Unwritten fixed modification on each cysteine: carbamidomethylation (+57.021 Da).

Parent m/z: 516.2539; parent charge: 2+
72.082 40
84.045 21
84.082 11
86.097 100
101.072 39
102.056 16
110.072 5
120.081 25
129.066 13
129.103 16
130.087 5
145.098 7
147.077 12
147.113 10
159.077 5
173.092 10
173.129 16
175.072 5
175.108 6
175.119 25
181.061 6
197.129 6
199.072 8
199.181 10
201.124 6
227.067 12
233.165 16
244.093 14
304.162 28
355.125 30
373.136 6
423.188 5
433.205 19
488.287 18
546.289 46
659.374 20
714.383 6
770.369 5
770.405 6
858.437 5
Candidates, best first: {"EDQILEER": "secure"}
PTMs: none | Formula: C42H70N12O18 | Share of listed intensity explained: 58% | Bonds covered: 5 of 7 | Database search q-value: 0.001 | Order not fixed by the main ion series: E1-Q3
Peak identities: 84.045 -> imm(E-H2O) | 86.097 -> imm(L/I) | 101.072 -> imm(Q) | 102.056 -> a1 | 175.119 -> y1 | 227.067 -> b2-H2O | 244.093 -> int. DQ | 304.162 -> y2 | 355.125 -> b3-H2O | 373.136 -> b3 | 433.205 -> y3 | 546.289 -> y4 | 659.374 -> y5 | 770.405 -> y6-NH3

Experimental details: Protein digestion was performed with trypsin. MS used: Q Exactive.